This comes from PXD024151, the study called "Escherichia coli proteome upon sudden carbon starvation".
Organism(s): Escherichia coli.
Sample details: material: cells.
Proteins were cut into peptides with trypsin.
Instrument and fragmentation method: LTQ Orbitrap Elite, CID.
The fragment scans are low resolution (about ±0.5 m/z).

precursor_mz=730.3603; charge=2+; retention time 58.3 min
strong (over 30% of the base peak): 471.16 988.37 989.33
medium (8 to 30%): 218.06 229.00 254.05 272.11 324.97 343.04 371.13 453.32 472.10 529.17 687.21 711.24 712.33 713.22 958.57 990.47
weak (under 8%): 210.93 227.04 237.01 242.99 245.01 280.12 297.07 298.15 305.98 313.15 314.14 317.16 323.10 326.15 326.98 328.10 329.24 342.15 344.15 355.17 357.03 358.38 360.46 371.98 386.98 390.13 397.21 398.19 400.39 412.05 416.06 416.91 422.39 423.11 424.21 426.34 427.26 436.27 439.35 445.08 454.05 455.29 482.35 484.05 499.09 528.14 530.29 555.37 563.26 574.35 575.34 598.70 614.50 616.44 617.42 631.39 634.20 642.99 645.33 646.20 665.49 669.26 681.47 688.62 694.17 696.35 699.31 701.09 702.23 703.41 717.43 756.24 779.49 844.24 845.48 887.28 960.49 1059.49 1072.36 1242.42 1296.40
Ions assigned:
mz,ion
218.06,y2
317.16,y3
574.35,y5
645.33,y6
958.57,y9
242.99,b2
371.13,b3
687.21,b6
1242.42,b11
427.26,y4-H2O
471.16,y9-H2O++
484.05,b4-H2O
669.26,b6-H2O
343.04,a3
Shortlist:
1) (pyro)-QMQMNAQAEKVAK, very strong
Mods: cyclisation to pyroglutamate on the N-terminus; Molecular formula: C60H102N18O20S2; Theoretical neutral mass: 1458.6959 Da; Matched intensity: 22%; Bonds covered: 8 of 12; Protein: Outer membrane protein assembly factor BamD (bamD, P0AC04); Observed mass: 1458.706 Da